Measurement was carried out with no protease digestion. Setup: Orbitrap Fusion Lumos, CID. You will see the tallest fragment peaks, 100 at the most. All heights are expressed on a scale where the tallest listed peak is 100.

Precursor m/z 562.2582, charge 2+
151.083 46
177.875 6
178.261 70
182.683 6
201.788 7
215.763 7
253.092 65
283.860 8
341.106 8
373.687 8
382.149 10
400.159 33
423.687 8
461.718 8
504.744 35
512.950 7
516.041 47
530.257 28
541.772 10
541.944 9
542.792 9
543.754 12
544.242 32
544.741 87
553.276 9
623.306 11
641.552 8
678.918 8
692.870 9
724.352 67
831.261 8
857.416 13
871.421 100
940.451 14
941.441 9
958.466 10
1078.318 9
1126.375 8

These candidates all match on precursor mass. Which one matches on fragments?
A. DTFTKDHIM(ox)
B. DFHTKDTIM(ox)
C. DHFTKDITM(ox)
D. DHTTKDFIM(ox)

DHFTKDITM(ox), listed as C. The b and y ion matches total 2 for A, 5 for B, 8 for C and 4 for D.

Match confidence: near certain
Identified fragments: [(623.306, "y5"), (724.352, "y6"), (871.421, "y7"), (504.744, "y8^2"), (253.092, "b2"), (400.159, "b3"), (857.416, "b7"), (958.466, "b8"), (382.149, "b3-H2O"), (940.451, "b8-H2O"), (941.441, "b8-NH3"), (530.257, "p-CH4SO^2")]